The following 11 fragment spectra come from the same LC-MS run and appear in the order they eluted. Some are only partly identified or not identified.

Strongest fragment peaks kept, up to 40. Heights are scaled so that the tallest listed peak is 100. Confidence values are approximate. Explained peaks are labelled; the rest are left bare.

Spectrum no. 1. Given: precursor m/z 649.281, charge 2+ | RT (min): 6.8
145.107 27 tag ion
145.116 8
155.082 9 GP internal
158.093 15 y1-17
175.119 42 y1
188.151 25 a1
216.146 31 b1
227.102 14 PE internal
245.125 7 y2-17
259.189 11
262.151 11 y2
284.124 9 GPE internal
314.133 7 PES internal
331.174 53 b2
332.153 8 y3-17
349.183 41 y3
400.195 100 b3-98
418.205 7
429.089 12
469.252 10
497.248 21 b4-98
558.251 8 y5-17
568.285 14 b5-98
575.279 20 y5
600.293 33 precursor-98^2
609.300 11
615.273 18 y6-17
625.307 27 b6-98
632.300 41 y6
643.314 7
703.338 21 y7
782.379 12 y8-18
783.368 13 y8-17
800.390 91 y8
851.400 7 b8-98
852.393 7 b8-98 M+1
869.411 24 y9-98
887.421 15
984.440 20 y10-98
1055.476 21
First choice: [iTRAQ4plex]-ADS[Phospho]PAGPESSR - 99%

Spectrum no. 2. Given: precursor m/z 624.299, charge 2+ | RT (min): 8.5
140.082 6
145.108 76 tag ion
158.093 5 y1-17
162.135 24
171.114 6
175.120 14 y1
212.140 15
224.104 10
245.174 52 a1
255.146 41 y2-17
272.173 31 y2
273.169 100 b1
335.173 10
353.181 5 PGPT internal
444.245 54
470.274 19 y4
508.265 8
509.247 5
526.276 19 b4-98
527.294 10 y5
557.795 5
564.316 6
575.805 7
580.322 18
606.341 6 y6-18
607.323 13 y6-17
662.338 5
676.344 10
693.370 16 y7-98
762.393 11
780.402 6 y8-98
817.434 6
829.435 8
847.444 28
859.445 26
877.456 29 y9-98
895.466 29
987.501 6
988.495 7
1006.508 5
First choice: [iTRAQ4plex]-QPSS[Phospho]PGPTPR - 90%; else [iTRAQ4plex]-QPS[Phospho]SPGPTPR - 10%

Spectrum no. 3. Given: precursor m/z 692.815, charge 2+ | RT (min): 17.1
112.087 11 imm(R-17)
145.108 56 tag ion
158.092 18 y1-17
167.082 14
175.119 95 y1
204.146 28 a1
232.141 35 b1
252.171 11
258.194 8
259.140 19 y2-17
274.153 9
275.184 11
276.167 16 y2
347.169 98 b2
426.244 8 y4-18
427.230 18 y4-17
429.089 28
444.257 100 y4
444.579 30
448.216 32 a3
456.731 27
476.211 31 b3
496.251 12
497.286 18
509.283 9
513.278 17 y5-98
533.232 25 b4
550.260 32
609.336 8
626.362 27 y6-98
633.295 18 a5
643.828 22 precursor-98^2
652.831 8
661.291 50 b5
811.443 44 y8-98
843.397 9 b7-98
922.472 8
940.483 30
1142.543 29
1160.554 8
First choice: [iTRAQ4plex]-SDEGQLS[Phospho]PATR - 99%

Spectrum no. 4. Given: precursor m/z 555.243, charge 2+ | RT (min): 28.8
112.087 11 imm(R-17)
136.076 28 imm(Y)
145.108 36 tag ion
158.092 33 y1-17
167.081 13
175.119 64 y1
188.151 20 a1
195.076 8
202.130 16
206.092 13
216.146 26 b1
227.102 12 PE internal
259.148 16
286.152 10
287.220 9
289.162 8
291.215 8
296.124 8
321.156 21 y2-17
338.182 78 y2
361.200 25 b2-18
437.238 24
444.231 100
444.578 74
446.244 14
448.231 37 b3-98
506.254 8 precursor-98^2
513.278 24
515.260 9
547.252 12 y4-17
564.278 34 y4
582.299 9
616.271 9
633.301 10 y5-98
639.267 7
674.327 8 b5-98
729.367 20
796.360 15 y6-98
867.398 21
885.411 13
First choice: [iTRAQ4plex]-AYS[Phospho]PEYR - 98%

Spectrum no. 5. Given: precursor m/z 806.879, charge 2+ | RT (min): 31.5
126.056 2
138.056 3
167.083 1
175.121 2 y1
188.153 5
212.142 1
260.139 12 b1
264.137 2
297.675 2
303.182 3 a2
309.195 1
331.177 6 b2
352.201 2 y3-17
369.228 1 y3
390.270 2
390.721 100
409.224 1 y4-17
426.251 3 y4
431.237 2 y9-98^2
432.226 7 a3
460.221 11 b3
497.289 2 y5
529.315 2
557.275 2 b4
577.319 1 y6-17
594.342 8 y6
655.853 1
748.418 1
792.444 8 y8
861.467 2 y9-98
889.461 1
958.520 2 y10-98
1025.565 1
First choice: [iTRAQ4plex]-DAEPPS[Phospho]PTPAGPPR - 98%

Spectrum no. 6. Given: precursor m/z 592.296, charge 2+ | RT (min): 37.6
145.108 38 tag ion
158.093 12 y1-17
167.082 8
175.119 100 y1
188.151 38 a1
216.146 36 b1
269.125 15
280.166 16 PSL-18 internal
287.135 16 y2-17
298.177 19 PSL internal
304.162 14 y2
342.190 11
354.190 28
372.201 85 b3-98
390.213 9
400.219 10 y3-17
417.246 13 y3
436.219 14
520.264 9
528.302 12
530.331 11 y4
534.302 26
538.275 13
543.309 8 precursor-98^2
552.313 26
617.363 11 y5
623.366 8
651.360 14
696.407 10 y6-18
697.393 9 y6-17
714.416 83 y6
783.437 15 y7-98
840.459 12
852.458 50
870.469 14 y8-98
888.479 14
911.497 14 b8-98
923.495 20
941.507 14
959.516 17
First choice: [iTRAQ4plex]-ASS[Phospho]PSLIER - 98%

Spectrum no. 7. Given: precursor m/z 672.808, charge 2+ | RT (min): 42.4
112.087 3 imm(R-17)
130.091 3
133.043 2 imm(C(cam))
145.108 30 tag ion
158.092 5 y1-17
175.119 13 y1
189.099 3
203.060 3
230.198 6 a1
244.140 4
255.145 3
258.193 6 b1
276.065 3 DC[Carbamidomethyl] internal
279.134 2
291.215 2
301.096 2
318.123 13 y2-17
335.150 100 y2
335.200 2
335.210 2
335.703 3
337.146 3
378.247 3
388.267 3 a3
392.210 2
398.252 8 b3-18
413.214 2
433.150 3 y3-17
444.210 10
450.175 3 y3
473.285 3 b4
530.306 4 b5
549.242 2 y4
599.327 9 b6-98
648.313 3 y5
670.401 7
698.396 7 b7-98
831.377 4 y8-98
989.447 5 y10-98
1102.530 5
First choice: [iTRAQ4plex]-IGTGGS[Phospho]VVDC[Carbamidomethyl]R - 98%

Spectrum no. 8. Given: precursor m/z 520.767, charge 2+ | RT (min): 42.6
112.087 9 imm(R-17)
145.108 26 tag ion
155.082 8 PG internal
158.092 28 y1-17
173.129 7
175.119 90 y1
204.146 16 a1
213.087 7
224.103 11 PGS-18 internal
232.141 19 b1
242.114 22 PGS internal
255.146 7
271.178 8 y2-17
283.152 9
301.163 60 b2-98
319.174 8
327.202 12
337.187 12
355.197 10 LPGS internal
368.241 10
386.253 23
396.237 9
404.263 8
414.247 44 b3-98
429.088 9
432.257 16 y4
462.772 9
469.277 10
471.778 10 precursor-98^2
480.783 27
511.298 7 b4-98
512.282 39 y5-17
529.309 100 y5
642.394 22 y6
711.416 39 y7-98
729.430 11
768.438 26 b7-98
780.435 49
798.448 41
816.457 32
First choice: [iTRAQ4plex]-SS[Phospho]LPGSLR - 90%; else [iTRAQ4plex]-S[Phospho]SLPGSLR - 5%

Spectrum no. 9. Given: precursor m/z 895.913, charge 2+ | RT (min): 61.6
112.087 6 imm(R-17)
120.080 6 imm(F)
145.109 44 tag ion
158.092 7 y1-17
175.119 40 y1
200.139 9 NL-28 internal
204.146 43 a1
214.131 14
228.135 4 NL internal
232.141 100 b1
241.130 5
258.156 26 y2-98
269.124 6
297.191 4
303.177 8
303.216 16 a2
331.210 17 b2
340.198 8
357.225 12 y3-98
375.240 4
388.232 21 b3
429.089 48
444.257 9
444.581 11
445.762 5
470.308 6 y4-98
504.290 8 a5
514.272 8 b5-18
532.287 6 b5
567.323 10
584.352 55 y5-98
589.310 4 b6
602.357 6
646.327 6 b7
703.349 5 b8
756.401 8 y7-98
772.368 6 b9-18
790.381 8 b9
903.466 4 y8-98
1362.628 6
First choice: [iTRAQ4plex]-SVGGSGGGSFGDNLVT[Phospho]R - 99%

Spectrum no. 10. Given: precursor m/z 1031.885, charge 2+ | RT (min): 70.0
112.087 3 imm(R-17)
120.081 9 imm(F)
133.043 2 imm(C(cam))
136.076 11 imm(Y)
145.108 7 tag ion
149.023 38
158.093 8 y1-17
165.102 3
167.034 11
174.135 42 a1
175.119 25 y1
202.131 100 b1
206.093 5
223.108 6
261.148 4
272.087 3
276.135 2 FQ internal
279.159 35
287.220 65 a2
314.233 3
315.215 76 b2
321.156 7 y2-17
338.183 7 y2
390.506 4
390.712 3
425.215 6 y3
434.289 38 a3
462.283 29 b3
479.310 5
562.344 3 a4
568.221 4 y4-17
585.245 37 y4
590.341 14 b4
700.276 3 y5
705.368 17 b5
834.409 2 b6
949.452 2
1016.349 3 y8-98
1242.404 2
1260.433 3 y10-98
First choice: [iTRAQ4plex]-GLFQDEDS[Phospho]C[Carbamidomethyl]SDC[Carbamidomethyl]SYR - 80%; else [iTRAQ4plex]-GLFQDEDSC[Carbamidomethyl]S[Phospho]DC[Carbamidomethyl]SYR - 15%

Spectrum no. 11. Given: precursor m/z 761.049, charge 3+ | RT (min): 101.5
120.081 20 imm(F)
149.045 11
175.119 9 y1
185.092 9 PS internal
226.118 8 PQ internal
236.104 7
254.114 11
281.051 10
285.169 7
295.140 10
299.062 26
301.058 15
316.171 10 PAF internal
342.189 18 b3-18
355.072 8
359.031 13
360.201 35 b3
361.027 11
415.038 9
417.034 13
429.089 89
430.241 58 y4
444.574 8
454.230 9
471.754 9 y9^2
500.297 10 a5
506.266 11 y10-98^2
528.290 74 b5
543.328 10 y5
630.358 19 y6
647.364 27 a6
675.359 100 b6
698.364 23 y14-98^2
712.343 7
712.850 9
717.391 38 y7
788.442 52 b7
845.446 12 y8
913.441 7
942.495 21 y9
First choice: [iTRAQ4plex]-GGTPAFLPSSLS[Phospho]PQSSLPASR - 85%; else [iTRAQ4plex]-GGTPAFLPSS[Phospho]LSPQSSLPASR - 5%; else [iTRAQ4plex]-GGTPAFLPS[Phospho]SLSPQSSLPASR - 5%

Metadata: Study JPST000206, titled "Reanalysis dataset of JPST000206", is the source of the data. The biological material was derived from Homo sapiens. Experimental condition: strain: HCT116; material: cells; extract: IMAC phosphopeptide enrichment; itraq mix: metastatic clone (116, 117) and non-metastatic parent clone (114, 115). Digestion: trypsin. Note that the instrument was LTQ Orbitrap Velos.